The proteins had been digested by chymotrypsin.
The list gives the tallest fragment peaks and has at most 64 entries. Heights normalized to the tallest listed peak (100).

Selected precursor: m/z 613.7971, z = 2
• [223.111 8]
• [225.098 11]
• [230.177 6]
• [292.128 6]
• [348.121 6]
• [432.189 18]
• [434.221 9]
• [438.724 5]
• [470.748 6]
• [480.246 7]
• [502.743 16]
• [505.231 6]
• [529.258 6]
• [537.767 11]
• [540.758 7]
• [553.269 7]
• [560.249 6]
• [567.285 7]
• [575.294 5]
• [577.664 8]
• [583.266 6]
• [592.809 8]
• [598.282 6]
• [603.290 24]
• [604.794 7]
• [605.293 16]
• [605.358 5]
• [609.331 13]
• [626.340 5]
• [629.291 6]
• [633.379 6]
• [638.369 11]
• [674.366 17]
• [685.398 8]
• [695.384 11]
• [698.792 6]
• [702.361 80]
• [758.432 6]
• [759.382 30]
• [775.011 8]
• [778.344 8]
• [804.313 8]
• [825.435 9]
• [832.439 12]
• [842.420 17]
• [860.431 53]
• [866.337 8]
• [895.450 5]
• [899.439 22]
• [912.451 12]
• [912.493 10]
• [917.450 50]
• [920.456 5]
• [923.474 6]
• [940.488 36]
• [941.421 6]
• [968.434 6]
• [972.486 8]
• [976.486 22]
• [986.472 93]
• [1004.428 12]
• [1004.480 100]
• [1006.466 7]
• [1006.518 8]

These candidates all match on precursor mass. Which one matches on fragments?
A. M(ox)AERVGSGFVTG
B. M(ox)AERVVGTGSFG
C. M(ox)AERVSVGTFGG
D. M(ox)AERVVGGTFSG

Choose B, M(ox)AERVVGTGSFG.

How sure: almost certain, 99%
Labelled peaks: y2 223.111 | b3 348.121 | b5 603.290 | b6 702.361 | b7 759.382 | b8 860.431 | b9 917.450 | b10 1004.480 | b10++ 502.743 | y3-H2O 292.128 | b7-CH4SO 695.384 | b8-H2O 842.420 | b9-H2O 899.439 | b10-CH4SO 940.488 | b10-H2O 986.472 | a5 575.294 | a6 674.366 | a8 832.439 | a10 976.486 | precursor-H2O++ 604.794